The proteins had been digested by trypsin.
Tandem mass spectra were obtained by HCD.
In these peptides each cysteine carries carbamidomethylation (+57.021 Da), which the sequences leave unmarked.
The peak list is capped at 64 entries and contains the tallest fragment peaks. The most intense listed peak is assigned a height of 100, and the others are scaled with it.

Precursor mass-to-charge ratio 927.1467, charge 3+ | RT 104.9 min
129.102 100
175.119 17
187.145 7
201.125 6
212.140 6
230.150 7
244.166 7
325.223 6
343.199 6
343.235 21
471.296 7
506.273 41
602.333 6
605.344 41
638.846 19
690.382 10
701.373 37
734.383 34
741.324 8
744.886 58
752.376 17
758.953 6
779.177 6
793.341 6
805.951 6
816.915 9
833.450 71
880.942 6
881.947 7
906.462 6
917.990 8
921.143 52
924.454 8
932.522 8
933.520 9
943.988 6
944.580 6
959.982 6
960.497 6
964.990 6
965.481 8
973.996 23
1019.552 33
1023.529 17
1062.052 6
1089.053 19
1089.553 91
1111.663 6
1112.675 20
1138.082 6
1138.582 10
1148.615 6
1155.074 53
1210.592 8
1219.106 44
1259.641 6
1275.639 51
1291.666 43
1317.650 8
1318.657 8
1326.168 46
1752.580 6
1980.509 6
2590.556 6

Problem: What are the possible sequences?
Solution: KTIQMGSFRINPDGSQSVVEVPYAR
Probability correct: 0.99
Lower-ranked matches: none

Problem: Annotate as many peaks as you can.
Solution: 175.119 is y1, 212.140 is b2-H2O, 230.150 is b2, 325.223 is b3-H2O, 343.199 is int TIQ, 343.235 is b3, 471.296 is b4, 506.273 is y4, 602.333 is b5, 605.344 is y5, 638.846 is b11²⁺, 734.383 is y6, 744.886 is b13²⁺, 752.376 is y14²⁺, 816.915 is b15²⁺, 833.450 is y7, 880.942 is b16²⁺, 921.143 is prec-H2O³⁺, 924.454 is b17²⁺, 932.522 is y8, 933.520 is y8 13C, 943.988 is y17²⁺, 964.990 is b18-H2O²⁺, 965.481 is b18-NH3²⁺, 973.996 is b18²⁺, 1019.552 is y9, 1023.529 is b19²⁺, 1089.553 is y20²⁺, 1155.074 is y21²⁺, 1210.592 is y22-NH3²⁺, 1219.106 is y22²⁺, 1275.639 is y23²⁺, 1291.666 is y12, 1317.650 is y24-NH3²⁺, 1326.168 is y24²⁺

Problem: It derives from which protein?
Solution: Protein canopy homolog 2 (CNPY2, Q9Y2B0), residues 49 to 73.

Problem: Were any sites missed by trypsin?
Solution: After K1 and R9; 2 in total.

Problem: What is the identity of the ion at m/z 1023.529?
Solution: m/z 1023.529 is due to b19²⁺, that is, the first 19 residues (KTIQMGSFRINPDGSQSVV), charge 2+.

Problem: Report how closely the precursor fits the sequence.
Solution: Against the calculated m/z of 927.1447, the error is +2.1 ppm.